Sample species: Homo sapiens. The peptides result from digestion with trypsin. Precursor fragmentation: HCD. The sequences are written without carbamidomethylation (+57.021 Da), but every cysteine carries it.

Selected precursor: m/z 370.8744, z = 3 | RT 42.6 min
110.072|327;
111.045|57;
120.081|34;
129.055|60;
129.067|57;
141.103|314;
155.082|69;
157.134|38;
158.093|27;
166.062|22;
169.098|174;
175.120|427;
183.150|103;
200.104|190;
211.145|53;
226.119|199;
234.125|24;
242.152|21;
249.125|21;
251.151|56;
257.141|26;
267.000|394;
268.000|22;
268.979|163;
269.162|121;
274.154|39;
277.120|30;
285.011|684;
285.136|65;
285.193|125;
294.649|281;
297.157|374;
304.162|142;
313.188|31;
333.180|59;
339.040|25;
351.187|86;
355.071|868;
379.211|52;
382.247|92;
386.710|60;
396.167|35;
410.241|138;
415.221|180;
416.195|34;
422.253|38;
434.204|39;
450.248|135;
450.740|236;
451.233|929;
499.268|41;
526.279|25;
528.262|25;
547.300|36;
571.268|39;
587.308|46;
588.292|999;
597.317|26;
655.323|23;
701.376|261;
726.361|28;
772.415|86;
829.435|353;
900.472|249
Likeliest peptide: LPAGAIHFQ[+0.9840]R
How sure: confident, 99%
Mods: deamidation on Q9; Elemental formula: C51H79N15O13; Monoisotopic mass: 1109.5982 Da; Explained intensity: 69%; Bond coverage: 9 of 9; Taxon: Homo sapiens
Fragment assignments: 588.29 -> y4, 451.23 -> y3, 175.12 -> y1, 297.16 -> internal-PAGA, 829.44 -> y7, 110.07 -> immonium H, 141.10 -> internal-PA-CO, 294.65 -> y4++, 701.38 -> y5, 900.47 -> y8, 450.74 -> y8++, 226.12 -> y3++, 200.10 -> internal-AGA, 415.22 -> y7++, 169.10 -> internal-PA, 304.16 -> y2, 410.24 -> b5, 183.15 -> a2, 382.25 -> a5, 772.42 -> y6, 351.19 -> y5++, 285.14 -> internal-HF, 386.71 -> y6++, 333.18 -> y9+++, 129.07 -> internal-AG, 251.15 -> internal-IH, 211.15 -> b2, 379.21 -> internal-GAIH, 499.27 -> y9++, 571.27 -> y4-NH3, 434.20 -> y3-NH3, 547.30 -> internal-PAGAIH, 120.08 -> immonium F, 313.19 -> internal-AGAI, 277.12 -> internal-FQ[+0.9840], 158.09 -> y1-NH3, 257.14 -> internal-HF-CO, 249.13 -> internal-FQ[+0.9840]-CO, 242.15 -> internal-GAI